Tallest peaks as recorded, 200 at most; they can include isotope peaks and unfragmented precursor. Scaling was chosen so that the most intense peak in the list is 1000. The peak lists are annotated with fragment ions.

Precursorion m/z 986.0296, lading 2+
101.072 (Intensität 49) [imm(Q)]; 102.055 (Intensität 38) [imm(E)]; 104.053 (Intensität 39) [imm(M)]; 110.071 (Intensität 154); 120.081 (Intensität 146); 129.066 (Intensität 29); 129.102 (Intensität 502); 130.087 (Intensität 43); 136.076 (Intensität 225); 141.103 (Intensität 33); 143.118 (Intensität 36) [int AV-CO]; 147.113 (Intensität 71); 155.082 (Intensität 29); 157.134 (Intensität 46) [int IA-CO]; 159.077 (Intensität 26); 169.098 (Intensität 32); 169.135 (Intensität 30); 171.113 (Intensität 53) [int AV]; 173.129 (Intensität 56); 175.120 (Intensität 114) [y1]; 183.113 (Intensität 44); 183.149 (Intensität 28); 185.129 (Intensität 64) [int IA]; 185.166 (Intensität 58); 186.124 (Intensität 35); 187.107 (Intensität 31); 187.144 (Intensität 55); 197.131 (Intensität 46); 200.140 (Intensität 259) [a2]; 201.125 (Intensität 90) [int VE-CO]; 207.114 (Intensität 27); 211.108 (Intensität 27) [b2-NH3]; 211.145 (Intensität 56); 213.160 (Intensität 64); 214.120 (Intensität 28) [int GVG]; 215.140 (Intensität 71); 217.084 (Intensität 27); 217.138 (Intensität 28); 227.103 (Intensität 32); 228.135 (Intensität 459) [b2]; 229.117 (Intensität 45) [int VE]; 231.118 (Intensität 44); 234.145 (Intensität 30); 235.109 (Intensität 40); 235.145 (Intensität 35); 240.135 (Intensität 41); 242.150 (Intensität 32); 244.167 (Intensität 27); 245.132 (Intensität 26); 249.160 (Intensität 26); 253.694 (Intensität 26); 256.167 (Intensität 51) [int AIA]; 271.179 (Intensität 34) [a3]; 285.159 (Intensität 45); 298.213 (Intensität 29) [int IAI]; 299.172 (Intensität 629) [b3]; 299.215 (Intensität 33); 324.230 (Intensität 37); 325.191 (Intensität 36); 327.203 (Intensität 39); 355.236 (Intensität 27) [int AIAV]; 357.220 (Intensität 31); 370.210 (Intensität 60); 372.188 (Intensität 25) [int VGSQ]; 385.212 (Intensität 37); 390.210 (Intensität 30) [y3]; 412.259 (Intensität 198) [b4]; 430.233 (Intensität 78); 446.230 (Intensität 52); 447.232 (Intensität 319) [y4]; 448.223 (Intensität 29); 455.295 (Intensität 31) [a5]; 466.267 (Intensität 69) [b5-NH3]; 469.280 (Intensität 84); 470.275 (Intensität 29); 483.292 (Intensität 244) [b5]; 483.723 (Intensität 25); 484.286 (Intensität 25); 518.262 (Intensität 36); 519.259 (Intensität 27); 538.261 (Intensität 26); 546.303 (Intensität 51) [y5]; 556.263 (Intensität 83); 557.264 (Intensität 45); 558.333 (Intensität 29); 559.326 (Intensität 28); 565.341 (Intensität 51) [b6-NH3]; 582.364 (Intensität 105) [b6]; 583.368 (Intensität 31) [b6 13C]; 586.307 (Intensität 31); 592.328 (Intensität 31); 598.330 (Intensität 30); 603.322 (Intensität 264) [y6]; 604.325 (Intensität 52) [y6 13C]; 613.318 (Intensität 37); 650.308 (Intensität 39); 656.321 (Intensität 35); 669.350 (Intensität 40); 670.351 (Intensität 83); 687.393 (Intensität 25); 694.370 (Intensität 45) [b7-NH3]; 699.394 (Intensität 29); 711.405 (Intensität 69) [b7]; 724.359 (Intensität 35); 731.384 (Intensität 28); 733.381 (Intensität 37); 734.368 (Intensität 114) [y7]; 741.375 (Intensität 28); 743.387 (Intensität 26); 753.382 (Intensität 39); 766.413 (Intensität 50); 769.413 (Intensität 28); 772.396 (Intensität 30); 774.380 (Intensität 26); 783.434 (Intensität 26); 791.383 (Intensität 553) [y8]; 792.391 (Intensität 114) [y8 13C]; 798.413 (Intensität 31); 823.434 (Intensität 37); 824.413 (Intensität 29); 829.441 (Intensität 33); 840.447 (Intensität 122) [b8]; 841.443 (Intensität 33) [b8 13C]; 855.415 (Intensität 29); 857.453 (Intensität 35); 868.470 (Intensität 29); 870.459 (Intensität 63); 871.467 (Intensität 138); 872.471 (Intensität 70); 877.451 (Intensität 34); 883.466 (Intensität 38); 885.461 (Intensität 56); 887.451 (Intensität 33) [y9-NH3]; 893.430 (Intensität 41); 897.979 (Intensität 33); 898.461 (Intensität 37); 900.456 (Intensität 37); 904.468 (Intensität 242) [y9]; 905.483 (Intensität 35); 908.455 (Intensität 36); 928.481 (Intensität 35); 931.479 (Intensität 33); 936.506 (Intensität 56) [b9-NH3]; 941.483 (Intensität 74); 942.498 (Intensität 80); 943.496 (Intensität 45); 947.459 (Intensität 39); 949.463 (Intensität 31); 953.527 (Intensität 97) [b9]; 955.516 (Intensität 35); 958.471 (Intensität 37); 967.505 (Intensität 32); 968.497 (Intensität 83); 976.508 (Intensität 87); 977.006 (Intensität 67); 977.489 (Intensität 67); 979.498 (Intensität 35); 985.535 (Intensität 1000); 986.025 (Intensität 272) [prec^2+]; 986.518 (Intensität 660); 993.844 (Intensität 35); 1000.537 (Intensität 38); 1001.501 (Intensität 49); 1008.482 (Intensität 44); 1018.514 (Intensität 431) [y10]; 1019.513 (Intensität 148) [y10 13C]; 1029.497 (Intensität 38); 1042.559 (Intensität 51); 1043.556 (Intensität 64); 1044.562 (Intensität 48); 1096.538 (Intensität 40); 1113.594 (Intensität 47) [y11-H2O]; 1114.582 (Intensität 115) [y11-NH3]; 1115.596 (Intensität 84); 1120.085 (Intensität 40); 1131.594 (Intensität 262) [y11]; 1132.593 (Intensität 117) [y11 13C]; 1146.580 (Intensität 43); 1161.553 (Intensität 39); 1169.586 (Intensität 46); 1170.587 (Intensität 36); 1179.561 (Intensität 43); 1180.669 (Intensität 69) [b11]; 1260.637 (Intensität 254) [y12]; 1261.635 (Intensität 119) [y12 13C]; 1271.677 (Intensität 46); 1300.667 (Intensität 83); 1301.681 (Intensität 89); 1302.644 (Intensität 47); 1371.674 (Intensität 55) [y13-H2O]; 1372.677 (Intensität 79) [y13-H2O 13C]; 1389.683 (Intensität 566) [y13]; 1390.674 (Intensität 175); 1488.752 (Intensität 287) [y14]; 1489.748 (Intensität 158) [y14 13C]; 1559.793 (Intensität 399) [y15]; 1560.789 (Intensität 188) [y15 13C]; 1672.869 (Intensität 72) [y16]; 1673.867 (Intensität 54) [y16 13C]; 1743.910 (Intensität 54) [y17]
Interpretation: NIAIAVEELNLGMGVGSQR
Probability correct: 99%
Mods: none; Formula: C83H143N25O28S; Theoretical neutral mass: 1970.0255 Da; Error: +9.7 ppm; Explained intensity: 51%; Bonds covered: 16 of 18

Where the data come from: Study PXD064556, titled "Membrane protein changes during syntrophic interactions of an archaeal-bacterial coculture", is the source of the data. Organisms in this study: Nitratidesulfovibrio vulgaris str. Hildenborough and Methanococcus maripaludis S2. The sample: treatment: monoculture; material: whole cells; medium: CCMA medium, anaerobic, 37 °C; time: stationary phase. Protease used: trypsin. Recorded with HCD fragmentation (instrument: Orbitrap Exploris 480).